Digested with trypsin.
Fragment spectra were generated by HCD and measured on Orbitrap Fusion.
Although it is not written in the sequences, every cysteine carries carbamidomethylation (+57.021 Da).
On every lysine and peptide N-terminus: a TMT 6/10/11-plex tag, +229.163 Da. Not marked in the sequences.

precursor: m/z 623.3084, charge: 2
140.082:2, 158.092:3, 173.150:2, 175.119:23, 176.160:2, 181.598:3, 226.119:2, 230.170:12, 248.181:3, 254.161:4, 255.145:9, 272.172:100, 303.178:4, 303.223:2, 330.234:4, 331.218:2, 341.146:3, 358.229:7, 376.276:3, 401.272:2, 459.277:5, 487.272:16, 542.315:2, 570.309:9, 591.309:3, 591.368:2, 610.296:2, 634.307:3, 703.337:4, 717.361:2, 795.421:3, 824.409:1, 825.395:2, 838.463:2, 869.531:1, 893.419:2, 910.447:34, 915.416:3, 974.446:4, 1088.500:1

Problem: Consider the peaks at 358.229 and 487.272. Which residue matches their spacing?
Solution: gap=129.043; residue=glutamate (E); residue mass=129.043

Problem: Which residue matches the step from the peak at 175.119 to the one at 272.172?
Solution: The gap comes to 97.053. The residue that fits is proline (P), residue mass 97.053.

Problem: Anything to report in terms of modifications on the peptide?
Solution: Yes, this peptide has oxidation on M3.

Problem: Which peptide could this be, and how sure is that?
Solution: QEM[Oxidation]PQDPR
Assignment confidence: high

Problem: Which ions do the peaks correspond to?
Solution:
- y1-NH3, 158.092
- y1, 175.119
- internal-PQ, 226.119
- whole tag, 230.170
- y2-H2O, 254.161
- y2-NH3, 255.145
- y2, 272.172
- a1, 330.234
- internal-PQD, 341.146
- b1, 358.229
- a2, 459.277
- b2, 487.272
- b3-CH4SO, 570.309
- precursor-CH4SO^2, 591.309
- b3, 634.307
- b5-CH4SO, 795.421
- b6-CH4SO, 910.447
- b6, 974.446

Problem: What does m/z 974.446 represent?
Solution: The peak at m/z 974.446 is assigned to b6, which represents the first 6 residues (QEMPQD), charge 1+.

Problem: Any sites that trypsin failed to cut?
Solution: No.

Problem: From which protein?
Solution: Small glutamine rich tetratricopeptide repeat co-chaperone alpha (Sgta, A0A8I6A276), residues 124 to 131.